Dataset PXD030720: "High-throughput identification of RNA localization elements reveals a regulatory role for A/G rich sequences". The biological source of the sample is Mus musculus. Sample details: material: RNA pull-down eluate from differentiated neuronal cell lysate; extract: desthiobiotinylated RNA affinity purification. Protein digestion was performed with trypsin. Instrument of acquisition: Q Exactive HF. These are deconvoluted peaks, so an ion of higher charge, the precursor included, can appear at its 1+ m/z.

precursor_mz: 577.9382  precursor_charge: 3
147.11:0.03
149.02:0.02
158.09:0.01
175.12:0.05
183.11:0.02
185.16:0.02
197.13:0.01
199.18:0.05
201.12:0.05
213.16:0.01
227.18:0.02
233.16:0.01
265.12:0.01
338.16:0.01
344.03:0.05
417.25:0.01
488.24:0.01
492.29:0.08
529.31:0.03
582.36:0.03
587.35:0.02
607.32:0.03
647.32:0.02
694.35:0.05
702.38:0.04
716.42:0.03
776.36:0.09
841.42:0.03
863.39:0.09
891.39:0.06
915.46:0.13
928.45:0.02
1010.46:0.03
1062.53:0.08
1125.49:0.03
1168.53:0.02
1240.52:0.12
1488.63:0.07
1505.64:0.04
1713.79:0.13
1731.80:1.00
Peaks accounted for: 175.12 (y1 +R) | 492.29 (y4 +FVA) | 607.32 (y5 +D) | 694.35 (y6 +S) | 841.42 (y7 +F) | 928.45 (y8 +S) | 1505.64 (y13) | 227.18 (b2 +II) | 891.39 (b8) | 1125.49 (b10 +FS) | 1240.52 (b11 +D) | 158.09 (y1-NH3) | 199.18 (a2) | 863.39 (a8) | 1731.80 (precursor)
Interpretation: IIQGPQESFSDFVAR and a calcium ion in place of two protons (+37.947 Da), position not fixed by the fragments (good)
Measured neutral mass: 1730.793 Da